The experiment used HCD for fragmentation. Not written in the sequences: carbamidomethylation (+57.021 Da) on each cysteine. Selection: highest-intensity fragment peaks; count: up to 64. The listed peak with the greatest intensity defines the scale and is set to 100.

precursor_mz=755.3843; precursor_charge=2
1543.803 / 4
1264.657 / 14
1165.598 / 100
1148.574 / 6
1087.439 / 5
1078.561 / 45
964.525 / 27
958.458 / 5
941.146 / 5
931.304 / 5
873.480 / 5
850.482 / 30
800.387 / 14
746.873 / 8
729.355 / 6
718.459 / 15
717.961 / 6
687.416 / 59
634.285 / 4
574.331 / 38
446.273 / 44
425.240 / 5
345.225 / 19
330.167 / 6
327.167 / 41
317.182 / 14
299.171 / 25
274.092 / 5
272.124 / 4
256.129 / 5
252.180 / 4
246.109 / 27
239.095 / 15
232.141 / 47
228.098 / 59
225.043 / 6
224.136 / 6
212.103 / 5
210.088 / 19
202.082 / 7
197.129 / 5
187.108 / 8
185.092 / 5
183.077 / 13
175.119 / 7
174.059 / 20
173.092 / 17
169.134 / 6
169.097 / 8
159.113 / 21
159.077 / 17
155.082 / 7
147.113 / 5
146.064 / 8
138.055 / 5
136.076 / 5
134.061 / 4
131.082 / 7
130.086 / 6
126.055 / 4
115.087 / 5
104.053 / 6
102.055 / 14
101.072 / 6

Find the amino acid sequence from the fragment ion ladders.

The precursor m/z of 755.3843 at charge 2+ translates to a neutral mass of 1508.754 Da.

y ladder, starting at 19.018 for water plus a proton, read from the C-terminus:
y1 175.119: +156.101 = R
y2 232.141: +57.022 = G
y3 345.225: +113.084 = L/I
y4 446.273: +101.048 = T
y5 574.331: +128.058 = Q
y6 687.416: +113.085 = L/I
y7 850.482: +163.066 = Y
y8 964.525: +114.043 = N
y9 1078.561: +114.036 = N
y10 1165.598: +87.037 = S
y11 1264.657: +99.059 = V
Remainder from the last y ion to MH+: 245.10 = a gap, left open

Stepping through the b ions from the N-terminus, beginning from a proton (1.007):
b2 159.077: +158.070 = tentatively A + S, or G + T, order unknown
b3 246.109: +87.032 = S

That gives {158.070}SVSNNYLQTLGR; these steps do not settle the rest. L stands for leucine or isoleucine, which have the same mass.

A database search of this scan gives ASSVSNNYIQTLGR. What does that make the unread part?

- AS: calculated 158.069, observed 158.070
The whole peptide comes to 1508.758 Da, against 1508.754 measured.

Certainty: confident, 99%
Interpreted peaks:
175.119: y1
232.141: y2
345.225: y3
446.273: y4
574.331: y5
687.416: y6
850.482: y7
964.525: y8
1078.561: y9
1165.598: y10
1264.657: y11
159.077: b2
246.109: b3
1148.574: y10-NH3
228.098: b3-H2O
327.167: b4-H2O
131.082: a2
746.873: precursor-NH3 2+
159.113: int. SV-CO
169.097: int. SV-H2O
187.108: int. SV
202.082: int. SN
101.072: imm(Q)
136.076: imm(Y)